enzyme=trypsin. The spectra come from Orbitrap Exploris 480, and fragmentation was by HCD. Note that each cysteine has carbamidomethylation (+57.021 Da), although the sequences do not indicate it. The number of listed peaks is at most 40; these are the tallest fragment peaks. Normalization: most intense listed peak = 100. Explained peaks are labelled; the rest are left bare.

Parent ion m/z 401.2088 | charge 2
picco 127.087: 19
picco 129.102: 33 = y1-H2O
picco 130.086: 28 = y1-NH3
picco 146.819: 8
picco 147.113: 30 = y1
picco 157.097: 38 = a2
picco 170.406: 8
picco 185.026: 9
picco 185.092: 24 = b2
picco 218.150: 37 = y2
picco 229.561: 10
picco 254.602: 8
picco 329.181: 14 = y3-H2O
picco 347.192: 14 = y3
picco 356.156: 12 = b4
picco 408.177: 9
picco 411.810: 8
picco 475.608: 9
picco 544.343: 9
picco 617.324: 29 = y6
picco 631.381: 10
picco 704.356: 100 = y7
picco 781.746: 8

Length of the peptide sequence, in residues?
The peptide has 8 residues.

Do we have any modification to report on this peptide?
No reportable modification.

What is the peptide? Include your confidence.
PSGNVEAK
Reliability: very strong
Close rivals: -

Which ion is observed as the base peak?
m/z 704.356 corresponds to y7, i.e. the last 7 residues (SGNVEAK), charge 1+.

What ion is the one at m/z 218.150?
You are looking at y2 at m/z 218.150, which corresponds to the last 2 residues (AK), charge 1+.